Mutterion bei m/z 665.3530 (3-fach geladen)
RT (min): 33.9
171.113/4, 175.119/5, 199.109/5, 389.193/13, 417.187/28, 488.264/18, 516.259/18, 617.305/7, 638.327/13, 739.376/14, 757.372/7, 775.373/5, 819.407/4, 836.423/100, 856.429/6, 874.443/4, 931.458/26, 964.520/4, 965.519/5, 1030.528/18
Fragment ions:
y1 +R	175.119
y6	638.327
y7 +T	739.376
y8 +P	836.423
y9 +K	964.520
b4	417.187
b5 +V	516.259
b6 +T	617.305
b8 +GT	775.373
b9 +V	874.443
b10 +G	931.458
b11 +V	1030.528
y8-17	819.407
b8-18	757.372
b9-18	856.429
a4	389.193
a5	488.264
int(PT-28)	171.113
int(PT)	199.109
y9 isotope	965.519
Best hit: [Gln->pyro-Glu]-QPAHVTGTVGVKPTYGGVSR
Probability correct: 99%
Mods: cyclisation to pyroglutamate on the N-terminus; Bond coverage: 11 of 19; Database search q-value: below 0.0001; Precursor neutral mass: 1993.037 Da

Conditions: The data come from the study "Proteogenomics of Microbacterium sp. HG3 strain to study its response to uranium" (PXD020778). The sample was sourced from Microbacterium sp. Sample details: strain: HG3. Digestion enzyme: trypsin. Run on Q Exactive HF.